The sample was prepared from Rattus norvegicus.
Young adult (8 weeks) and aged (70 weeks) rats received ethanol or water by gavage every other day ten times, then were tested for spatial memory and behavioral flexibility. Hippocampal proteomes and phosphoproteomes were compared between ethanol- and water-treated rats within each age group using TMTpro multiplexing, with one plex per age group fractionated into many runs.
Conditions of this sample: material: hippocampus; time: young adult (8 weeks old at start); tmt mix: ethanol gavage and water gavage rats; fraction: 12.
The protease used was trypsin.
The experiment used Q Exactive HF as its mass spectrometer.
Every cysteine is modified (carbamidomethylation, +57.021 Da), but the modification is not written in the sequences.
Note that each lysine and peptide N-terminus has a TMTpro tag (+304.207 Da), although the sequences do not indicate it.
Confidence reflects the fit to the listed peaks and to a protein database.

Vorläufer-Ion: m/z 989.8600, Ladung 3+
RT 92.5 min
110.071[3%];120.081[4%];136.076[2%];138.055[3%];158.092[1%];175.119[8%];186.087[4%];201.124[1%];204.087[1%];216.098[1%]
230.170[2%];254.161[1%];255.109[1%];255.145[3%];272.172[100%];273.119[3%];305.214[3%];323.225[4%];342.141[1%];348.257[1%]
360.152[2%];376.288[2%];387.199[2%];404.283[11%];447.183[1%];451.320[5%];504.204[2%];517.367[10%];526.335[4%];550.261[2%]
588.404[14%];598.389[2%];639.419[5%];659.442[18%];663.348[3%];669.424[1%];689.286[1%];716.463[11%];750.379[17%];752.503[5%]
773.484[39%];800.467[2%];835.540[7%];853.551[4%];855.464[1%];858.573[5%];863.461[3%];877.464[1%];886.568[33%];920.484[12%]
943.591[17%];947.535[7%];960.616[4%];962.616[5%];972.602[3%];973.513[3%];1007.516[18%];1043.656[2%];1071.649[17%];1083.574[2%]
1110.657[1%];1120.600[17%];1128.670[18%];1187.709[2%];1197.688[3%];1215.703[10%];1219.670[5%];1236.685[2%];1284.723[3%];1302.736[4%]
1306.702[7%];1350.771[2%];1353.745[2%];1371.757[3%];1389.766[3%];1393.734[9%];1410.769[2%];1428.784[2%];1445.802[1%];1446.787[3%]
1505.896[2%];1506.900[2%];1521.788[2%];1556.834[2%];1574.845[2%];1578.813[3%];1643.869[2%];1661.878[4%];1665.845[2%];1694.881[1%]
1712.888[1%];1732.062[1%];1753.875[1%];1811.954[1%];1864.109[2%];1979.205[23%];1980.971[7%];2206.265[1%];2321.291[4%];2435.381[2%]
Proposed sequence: VLAAGGLGQGSSSGQSSVLSGISLYDPR
Probability: 99%
Modified residues: only the fixed ones; Chemical formula: C121[13C]7H212N34[15N]2O44; Intensity explained: 77%; Cleavages seen: 27 of 27; Neutral mass: 2966.558 Da; Order not fixed by the main ion series: none
Fragment annotation: 272.172 y2; 773.484 b6; 886.568 b7; 1007.516 y9; 659.442 b4; 1128.670 b10; 1120.600 y10; 1071.649 b9; 943.591 b8; 750.379 y6; 588.404 b3; 920.484 y8; 716.463 b5; 404.283 b1; 1215.703 b11; 517.367 b2; 1393.734 y13; 175.119 y1; 1306.702 y12; 1219.670 y11; 858.573 a7; 1661.878 b16; 1302.736 b12; 186.087 int GQ; 255.145 y2-NH3; 1389.766 b13; 663.348 y5; 863.461 y7; 273.119 int QGS; 1578.813 y15; 1197.688 b11-H2O; 1284.723 b12-H2O; 305.214 whole tag; 1371.757 b13-H2O; 1446.787 b14; 387.199 y3; 376.288 a1; 1574.845 b15; 550.261 y4; 360.152 int QGSS; 1043.656 a9; 1665.845 y16; 1187.709 a11; 1428.784 b14-H2O; 1556.834 b15-H2O; 136.076 imm(Y); 1521.788 y14; 1643.869 b16-H2O; 1110.657 b10-H2O; 216.098 int QS; 255.109 int QGS-H2O; 158.092 y1-NH3; 254.161 y2-H2O; 201.124 int LS